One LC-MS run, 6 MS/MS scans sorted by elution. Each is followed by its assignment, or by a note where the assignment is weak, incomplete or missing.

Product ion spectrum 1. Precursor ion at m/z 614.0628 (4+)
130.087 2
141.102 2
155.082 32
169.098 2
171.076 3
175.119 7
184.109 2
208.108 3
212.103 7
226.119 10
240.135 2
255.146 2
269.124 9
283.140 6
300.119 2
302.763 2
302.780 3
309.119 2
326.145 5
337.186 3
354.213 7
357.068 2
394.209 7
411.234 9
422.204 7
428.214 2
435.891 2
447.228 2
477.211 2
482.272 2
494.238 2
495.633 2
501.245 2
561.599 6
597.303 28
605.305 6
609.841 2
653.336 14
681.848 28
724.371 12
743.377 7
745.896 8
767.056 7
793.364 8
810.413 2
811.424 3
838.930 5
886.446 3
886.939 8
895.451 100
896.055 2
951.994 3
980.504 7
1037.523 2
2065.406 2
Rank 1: GPAGPNGIP(+15.99)GEKGPAGERGAP(+15.99)GPAGPR
Assignment confidence: 65%
Also possible: something unlisted (35%)
Marked peaks:
internal-PA-28: 141.102
b2: 155.082
internal-PA: 169.098
internal-P(+15.99)G: 171.076
y1: 175.119
internal-PN-28: 184.109
b3-18: 208.108
internal-PN: 212.103
b3: 226.119
y2-17: 255.146
internal-GPN: 269.124
b4: 283.140
internal-P(+15.99)GE: 300.119
internal-GPNG: 326.145
internal-KGPA: 354.213
internal-P(+15.99)GEK: 428.214
y14^3: 435.891
b6-17: 477.211
b6: 494.238
y19^3: 597.303
y14^2: 653.336
y15^2: 681.848
y23^3: 724.371
y24^3: 743.377
y16^2: 745.896
y25^3: 767.056
y17^2: 810.413
y18^2: 838.930
y19-18^2: 886.446
y19-17^2: 886.939
y19^2: 895.451
y20^2: 951.994
y21^2: 980.504
y22^2: 1037.523

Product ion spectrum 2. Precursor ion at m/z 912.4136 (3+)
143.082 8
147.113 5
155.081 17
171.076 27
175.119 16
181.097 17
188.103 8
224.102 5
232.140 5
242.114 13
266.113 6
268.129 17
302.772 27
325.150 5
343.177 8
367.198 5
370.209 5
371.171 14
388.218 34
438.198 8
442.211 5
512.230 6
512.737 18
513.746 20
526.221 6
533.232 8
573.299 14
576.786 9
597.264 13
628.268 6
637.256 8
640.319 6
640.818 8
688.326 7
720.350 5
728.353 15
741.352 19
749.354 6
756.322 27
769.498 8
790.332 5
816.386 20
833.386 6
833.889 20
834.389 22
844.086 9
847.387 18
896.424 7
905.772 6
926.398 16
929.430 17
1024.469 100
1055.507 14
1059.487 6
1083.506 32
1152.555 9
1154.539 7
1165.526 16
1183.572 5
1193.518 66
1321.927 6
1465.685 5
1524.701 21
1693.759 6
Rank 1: GAP(+15.99)GDRGEP(+15.99)GPP(+15.99)GP(+15.99)AGFAGPP(+15.99)GADGQP(+15.99)GAK
Assignment confidence: 35%
Also possible: something unlisted (65%)
Marked peaks:
internal-P(+15.99)G-28: 143.082
y1: 147.113
internal-GP: 155.081
internal-P(+15.99)G: 171.076
b3-18: 224.102
b3: 242.114
internal-P(+15.99)GP: 268.129
internal-GPP(+15.99)G: 325.150
y4-18: 370.209
y4: 388.218
internal-P(+15.99)GPP(+15.99)G: 438.198
b11^2: 512.230
y11^2: 513.746
y6: 573.299
b13^2: 597.264
internal-P(+15.99)GDRGE: 628.268
y7: 688.326
y8-18: 741.352
b8: 756.322
y9: 816.386
y20-18^2: 896.424
b10: 926.398
y10: 929.430
b23^2: 1024.469
y12: 1083.506
y13: 1154.539
a13: 1165.526
b13: 1193.518
y17-18: 1524.701

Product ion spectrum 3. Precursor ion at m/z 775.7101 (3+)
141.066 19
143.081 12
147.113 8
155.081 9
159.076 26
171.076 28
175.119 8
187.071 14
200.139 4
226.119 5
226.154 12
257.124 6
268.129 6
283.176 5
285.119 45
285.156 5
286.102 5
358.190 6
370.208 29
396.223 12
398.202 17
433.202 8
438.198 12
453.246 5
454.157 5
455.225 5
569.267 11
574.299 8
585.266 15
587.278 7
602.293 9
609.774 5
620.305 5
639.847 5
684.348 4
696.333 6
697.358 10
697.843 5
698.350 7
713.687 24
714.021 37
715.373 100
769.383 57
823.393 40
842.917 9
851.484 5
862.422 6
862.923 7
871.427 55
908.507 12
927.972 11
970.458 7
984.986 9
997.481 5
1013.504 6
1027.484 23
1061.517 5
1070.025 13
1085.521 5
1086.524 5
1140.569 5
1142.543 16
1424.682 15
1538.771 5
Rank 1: GEP(+15.99)GNIGFP(+15.99)GPKGPTGDPGKNGDK
Assignment confidence: 75%
Also possible: something unlisted (25%)
Marked peaks:
internal-P(+15.99)G-28: 143.081
y1: 147.113
internal-GP: 155.081
a2: 159.076
internal-P(+15.99)G: 171.076
b2: 187.071
internal-PK: 226.154
internal-P(+15.99)GP: 268.129
internal-GPK: 283.176
internal-P(+15.99)GN: 285.119
internal-GNI: 285.156
y7^2: 358.190
internal-P(+15.99)GPK: 396.223
internal-P(+15.99)GNI: 398.202
y4: 433.202
internal-P(+15.99)GPKG: 453.246
b5-17: 454.157
internal-P(+15.99)GNIG: 455.225
internal-PGKNGD: 569.267
internal-P(+15.99)GNIGF: 602.293
y14^2: 684.348
y7-18: 697.358
y7-17: 698.350
y22^3: 713.687
y22^3+i: 714.021
y7: 715.373
y16^2: 769.383
y17^2: 842.917
y18-18^2: 862.422
y18-17^2: 862.923
y18^2: 871.427
y19^2: 927.972
y10-18: 970.458
y20^2: 984.986
y21^2: 1013.504
y22-17^2: 1061.517
y22^2: 1070.025
y11: 1085.521
y11+i: 1086.524
y12: 1142.543

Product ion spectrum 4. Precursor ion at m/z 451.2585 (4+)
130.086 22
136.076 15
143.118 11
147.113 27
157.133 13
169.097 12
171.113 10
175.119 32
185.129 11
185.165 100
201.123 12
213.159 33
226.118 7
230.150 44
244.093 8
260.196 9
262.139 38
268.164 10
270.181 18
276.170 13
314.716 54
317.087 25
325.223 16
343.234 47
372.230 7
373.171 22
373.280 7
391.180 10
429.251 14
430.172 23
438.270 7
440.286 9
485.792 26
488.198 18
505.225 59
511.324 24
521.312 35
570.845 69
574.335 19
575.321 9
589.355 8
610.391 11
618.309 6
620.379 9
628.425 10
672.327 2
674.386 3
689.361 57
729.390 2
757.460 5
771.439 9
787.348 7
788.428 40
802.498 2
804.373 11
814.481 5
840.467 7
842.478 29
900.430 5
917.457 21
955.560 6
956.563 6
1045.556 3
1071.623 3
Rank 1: TKIPAVFKIDALNEN(+0.98)K
Assignment confidence: 99%
Also possible: none found
Intensity explained: 34%; Taxon: Bos taurus; Order not shown by the fragments: T1-K2, D10-A11
Marked peaks:
y1-17: 130.086
y1: 147.113
b2: 230.150
y2: 262.139
internal-PAV: 268.164
b3-18: 325.223
b3: 343.234
y3-18: 373.171
y3: 391.180
b4: 440.286
y4-17: 488.198
y4: 505.225
b5: 511.324
b6: 610.391
y5: 618.309
b7: 757.460
y7-17: 787.348
y7: 804.373
y8-17: 900.430
y8: 917.457
y9: 1045.556

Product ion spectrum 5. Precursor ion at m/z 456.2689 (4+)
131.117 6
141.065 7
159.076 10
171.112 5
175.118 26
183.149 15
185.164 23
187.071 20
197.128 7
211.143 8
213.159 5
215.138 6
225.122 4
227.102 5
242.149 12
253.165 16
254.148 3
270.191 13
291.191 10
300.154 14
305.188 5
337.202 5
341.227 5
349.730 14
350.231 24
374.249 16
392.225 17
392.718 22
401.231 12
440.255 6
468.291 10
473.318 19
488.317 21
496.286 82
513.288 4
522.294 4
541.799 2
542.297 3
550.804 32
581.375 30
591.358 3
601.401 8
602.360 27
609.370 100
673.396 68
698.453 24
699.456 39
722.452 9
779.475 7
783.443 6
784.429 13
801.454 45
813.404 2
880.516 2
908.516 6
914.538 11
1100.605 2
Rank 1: VVGPKQIQVAEAQ(+0.98)NVLK
Assignment confidence: 65%
Also possible: something unlisted (35%)
Marked peaks:
b6^2: 305.188
y6^2: 337.202
y7-18^2: 392.718
y4: 473.318
y10-18^2: 541.799
y10-17^2: 542.297
y10^2: 550.804
b6-18: 591.358
y5: 602.360
b6: 609.370
y6: 673.396
b7: 722.452
y7-18: 784.429
y10: 1100.605

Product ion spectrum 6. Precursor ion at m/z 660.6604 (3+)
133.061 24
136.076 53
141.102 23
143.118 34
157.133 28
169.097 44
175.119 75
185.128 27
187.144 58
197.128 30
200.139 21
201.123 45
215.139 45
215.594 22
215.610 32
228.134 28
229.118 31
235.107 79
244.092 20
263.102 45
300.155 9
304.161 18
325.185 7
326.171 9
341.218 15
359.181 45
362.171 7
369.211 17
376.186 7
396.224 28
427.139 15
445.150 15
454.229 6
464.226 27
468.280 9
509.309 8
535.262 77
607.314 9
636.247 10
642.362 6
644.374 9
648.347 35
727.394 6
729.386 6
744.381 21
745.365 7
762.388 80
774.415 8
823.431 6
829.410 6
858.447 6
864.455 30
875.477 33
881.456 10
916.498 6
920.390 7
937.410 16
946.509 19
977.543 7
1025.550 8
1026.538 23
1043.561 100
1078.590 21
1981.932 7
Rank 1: DFVNC(+57.02)STLPALNLASW(+15.99)R
Assignment confidence: 75%
Also possible: something unlisted (25%)
Marked peaks:
internal-PA-28: 141.102
internal-AL-28: 157.133
internal-PA: 169.097
y1: 175.119
internal-AL: 185.128
internal-TL-28: 187.144
internal-TL-18: 197.128
internal-LN-28: 200.139
internal-TL: 215.139
internal-LN: 228.134
a2: 235.107
b2: 263.102
internal-LNL: 341.218
y2-18: 359.181
b3: 362.171
internal-PALN: 396.224
y3: 464.226
internal-PALNL: 509.309
y4: 535.262
b5: 636.247
y5: 648.347
y6-18: 744.381
y6-17: 745.365
y6: 762.388
y7-17: 858.447
y7: 875.477
b8-17: 920.390
b8: 937.410
y8: 946.509
y9-18: 1025.550
y9-17: 1026.538
y9: 1043.561

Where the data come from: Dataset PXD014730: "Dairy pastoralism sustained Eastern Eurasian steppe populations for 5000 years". Derived from Homo sapiens. Digestion protease: trypsin. Recorded on Q Exactive.